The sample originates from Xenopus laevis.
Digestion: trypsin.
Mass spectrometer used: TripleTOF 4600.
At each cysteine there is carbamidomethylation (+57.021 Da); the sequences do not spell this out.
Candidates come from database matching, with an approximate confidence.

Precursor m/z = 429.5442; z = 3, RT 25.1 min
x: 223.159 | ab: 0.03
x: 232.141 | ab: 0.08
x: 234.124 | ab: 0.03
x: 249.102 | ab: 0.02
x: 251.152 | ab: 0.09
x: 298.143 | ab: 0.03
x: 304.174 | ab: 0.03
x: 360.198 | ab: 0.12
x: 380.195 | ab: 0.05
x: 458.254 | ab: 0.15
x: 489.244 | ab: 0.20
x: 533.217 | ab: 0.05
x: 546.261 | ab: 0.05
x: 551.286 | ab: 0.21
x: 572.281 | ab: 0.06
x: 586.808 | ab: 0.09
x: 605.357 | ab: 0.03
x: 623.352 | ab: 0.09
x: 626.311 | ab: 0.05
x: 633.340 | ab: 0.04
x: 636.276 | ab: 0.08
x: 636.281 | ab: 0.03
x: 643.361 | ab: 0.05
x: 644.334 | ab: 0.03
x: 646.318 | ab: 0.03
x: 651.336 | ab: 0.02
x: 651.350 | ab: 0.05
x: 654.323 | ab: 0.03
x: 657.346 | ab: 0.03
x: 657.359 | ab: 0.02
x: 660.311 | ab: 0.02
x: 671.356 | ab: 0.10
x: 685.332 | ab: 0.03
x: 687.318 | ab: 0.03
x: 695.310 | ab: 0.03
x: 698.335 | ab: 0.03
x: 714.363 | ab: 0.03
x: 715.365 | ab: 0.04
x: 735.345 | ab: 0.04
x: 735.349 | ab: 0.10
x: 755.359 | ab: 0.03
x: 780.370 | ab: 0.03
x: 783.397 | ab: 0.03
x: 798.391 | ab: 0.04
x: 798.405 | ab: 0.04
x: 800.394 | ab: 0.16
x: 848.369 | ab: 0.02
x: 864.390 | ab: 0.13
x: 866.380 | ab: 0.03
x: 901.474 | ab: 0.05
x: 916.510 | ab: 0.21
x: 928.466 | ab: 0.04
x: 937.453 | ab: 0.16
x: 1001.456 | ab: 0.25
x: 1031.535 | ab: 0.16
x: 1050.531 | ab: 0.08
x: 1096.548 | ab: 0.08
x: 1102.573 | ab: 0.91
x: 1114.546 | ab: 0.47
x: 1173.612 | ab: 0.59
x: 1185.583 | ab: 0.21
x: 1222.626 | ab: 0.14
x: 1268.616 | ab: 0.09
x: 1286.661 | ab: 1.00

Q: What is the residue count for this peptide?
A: The peptide has 11 residues.

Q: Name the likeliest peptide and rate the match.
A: TAIHEVM[Oxidation]EQGR
Assignment confidence: very strong, 99%

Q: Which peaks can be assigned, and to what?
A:
m/z 232.141: y2
m/z 360.198: y3
m/z 380.195: int IHE
m/z 489.244: y4
m/z 572.281: y5-CH4SO
m/z 623.352: a6
m/z 633.340: b6-H2O
m/z 636.276: y5
m/z 651.350: b6
m/z 735.345: y6
m/z 780.370: b7-H2O
m/z 798.391: b7
m/z 800.394: y7-CH4SO
m/z 864.390: y7
m/z 937.453: y8-CH4SO
m/z 1001.456: y8
m/z 1050.531: y9-CH4SO
m/z 1096.548: y9-H2O
m/z 1114.546: y9
m/z 1185.583: y10

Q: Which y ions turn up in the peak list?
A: y2, y3, y4, y5, y6, y7, y8, y9 and y10.

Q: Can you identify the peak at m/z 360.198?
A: m/z 360.198 is identified as y3, representing the last 3 residues (QGR), charge 1+.

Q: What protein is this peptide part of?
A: Maternal DNA replication licensing factor mcm3 (mmcm3, P49739), residues 420 to 430; number of other genes with the same peptide: 2.

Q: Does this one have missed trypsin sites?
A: Zero.